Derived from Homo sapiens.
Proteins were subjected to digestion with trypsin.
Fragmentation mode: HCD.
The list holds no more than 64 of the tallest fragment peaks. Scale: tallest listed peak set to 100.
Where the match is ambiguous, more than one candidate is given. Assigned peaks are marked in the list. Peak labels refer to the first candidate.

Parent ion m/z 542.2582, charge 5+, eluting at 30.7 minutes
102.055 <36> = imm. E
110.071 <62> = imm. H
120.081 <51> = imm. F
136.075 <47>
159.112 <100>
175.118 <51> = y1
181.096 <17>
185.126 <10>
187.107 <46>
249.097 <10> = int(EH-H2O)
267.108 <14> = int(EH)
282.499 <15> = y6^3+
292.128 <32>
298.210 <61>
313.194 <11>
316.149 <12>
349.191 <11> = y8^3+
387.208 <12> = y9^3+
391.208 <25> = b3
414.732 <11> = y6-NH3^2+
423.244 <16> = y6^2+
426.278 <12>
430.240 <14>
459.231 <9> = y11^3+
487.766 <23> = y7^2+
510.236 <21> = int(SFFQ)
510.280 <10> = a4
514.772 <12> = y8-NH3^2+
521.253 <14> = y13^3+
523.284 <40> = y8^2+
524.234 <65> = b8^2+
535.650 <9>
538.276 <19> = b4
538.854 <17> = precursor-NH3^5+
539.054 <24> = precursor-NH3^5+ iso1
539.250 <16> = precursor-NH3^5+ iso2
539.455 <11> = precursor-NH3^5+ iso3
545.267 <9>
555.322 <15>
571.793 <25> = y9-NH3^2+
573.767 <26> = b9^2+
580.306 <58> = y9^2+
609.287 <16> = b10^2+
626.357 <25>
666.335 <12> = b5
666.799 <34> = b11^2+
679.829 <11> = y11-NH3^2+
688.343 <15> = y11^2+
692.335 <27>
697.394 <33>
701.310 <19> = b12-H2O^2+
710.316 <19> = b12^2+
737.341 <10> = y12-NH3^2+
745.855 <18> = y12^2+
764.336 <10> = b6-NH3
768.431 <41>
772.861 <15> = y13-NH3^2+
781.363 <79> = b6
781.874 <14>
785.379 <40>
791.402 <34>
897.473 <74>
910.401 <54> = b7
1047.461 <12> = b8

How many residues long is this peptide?
Residue count: 22.

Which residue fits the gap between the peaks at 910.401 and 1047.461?
gap=137.060; residue=histidine (H); residue mass=137.059

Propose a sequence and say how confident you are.
#1 RSFFQDEHVADSENAENRPFRR (high, 99%)

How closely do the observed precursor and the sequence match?
A theoretical m/z of 542.2602 puts the error at -3.7 ppm.

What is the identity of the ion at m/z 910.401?
The peak at m/z 910.401 comes from b7, that is, the first 7 residues (RSFFQDE), charge 1+.

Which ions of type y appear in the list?
y1, y6, y7, y8, y9, y11, y12 and y13.